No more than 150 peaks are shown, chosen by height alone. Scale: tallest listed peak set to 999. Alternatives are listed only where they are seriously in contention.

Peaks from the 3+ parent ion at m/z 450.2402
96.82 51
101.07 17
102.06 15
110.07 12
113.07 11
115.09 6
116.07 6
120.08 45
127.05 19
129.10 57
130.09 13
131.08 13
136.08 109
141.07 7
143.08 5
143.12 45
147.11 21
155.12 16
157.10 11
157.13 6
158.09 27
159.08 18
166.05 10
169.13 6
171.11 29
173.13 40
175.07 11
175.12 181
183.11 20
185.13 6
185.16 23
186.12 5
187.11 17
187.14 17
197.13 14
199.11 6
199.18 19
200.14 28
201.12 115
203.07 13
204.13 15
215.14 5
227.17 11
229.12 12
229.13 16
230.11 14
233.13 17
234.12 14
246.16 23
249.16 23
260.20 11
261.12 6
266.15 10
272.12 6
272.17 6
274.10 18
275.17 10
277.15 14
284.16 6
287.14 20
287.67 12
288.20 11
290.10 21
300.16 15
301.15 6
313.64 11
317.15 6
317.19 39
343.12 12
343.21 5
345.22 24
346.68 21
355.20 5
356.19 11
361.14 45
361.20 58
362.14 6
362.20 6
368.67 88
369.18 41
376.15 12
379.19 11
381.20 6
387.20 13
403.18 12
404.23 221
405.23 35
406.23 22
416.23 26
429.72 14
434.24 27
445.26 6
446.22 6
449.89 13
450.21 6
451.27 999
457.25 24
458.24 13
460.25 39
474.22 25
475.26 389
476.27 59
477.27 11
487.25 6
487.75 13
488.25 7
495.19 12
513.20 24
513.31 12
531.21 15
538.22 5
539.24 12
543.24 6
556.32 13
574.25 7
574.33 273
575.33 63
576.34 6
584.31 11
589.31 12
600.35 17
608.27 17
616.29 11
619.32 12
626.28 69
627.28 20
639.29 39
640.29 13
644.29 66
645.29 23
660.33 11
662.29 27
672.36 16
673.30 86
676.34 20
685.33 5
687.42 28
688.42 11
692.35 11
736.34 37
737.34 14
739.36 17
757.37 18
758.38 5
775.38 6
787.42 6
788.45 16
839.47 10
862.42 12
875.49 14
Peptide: ISSN[Deamidated]ASTIVASAAR (98%)
PTMs: deamidation on N4; Calculated monoisotopic mass: 1347.6994 Da; Precursor error: -0.5 ppm; Explained intensity: 42%; Backbone bonds with an ion: 11 of 13; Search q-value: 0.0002
Identified fragments:
- 115.09: internal AA-CO
- 131.08: internal AS-CO
- 141.07: internal AS-H2O
- 143.08: internal AA
- 143.12: internal VA-CO
- 158.09: y1-NH3
- 159.08: internal AS
- 171.11: internal VA
- 173.13: a2
- 175.07: internal SS
- 175.12: y1
- 183.11: b2-H2O
- 187.14: internal TI-CO
- 197.13: internal TI-H2O
- 201.12: b2
- 203.07: internal SN[Deamidated]
- 215.14: internal TI
- 229.13: y2-NH3
- 230.11: internal ASA
- 246.16: y2
- 274.10: internal SN[Deamidated]A
- 287.67: y6^2+
- 290.10: internal SSN[Deamidated]
- 301.15: internal ASAA
- 317.19: y3
- 361.14: internal SSN[Deamidated]A
- 362.14: internal SSN[Deamidated]A 13C
- 387.20: y4-NH3
- 403.18: b4
- 404.23: y4
- 405.23: y4 13C
- 446.22: a5
- 457.25: y5-H2O
- 458.24: y5-NH3
- 474.22: b5
- 475.26: y5
- 543.24: b6-H2O
- 556.32: y6-H2O
- 574.33: y6
- 575.33: y6 13C
- 576.34: y6 13C2
- 644.29: b7-H2O
- 645.29: b7-H2O 13C
- 662.29: b7
- 687.42: y7
- 688.42: y7 13C
- 757.37: b8-H2O
- 758.38: b8-H2O 13C
- 775.38: b8
- 788.45: y8
- 875.49: y9

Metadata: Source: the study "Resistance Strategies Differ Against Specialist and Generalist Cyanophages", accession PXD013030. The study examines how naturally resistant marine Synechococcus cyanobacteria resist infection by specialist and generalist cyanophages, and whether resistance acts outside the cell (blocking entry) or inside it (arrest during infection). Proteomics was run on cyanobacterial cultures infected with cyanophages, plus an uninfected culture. Sample conditions: organism: Synechococcus; treatment: uninfected. The digestion used trypsin. The fragmentation method was HCD, and the measurements were made on Q Exactive.